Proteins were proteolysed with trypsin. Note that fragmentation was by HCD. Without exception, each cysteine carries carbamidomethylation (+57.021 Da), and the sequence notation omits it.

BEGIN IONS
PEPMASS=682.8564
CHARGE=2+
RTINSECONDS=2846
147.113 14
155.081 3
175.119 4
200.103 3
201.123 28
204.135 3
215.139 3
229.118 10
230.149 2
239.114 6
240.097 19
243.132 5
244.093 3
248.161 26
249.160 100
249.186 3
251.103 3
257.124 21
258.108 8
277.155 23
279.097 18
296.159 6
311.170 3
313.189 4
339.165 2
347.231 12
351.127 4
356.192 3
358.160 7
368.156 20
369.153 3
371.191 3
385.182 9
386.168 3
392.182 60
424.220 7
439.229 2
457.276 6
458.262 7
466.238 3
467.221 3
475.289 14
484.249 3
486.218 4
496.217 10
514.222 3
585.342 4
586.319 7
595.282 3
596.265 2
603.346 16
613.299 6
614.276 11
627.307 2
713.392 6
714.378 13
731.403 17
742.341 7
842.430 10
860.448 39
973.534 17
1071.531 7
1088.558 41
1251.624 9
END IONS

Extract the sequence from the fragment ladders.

At charge 2+, a precursor m/z of 682.8564 gives a neutral mass of 1363.698 Da.

Stepping through the y ions from the C-terminus, beginning from water plus a proton (19.018):
y1 147.113: +128.095 = K
y2 248.161: +101.048 = T
y3 347.231: +99.070 = V
y4 475.289: +128.058 = Q
y5 603.346: +128.057 = Q
y6 731.403: +128.057 = Q
y7 860.448: +129.045 = E
y8 973.534: +113.086 = L/I
y9 1088.558: +115.024 = D
y10 1251.624: +163.066 = Y
Between the last y ion and the whole peptide (MH+): 113.08 = L/I

b ladder from the N-terminus, baseline proton = 1.007:
b2 277.155: +276.148 = perhaps L/I + Y (order unknown)
b3 392.182: +115.027 = D

LYDIEQQQVTK is the matched peptide, and its calculated mass is 1363.698 Da. Telling L from I takes more than these masses.

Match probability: 99%
Peak annotations:
ion	m/z
y_1	147.113
int(VT)	201.123
int(IE-CO)	215.139
int(DI)	229.118
y_2-H2O	230.149
int(EQ-H2O)	240.097
int(IE)	243.132
y_2	248.161
a_2	249.160
int(YD-CO)	251.103
int(QQ)	257.124
int(EQ)	258.108
b_2	277.155
int(YD)	279.097
y_3	347.231
int(QQV)	356.192
int(DIE)	358.160
int(EQQ-H2O)	368.156
int(IEQ)	371.191
int(QQQ)	385.182
int(EQQ)	386.168
b_3	392.182
y_4-H2O	457.276
y_4-NH3	458.262
y_4	475.289
int(QQQV)	484.249
int(DIEQ)	486.218
int(EQQQ)	514.222
y_5-NH3	586.319
y_5	603.346
y_6-H2O	713.392
y_6-NH3	714.378
y_6	731.403
y_7-H2O	842.430
y_7	860.448
y_8	973.534
y_9-NH3	1071.531
y_9	1088.558
y_10	1251.624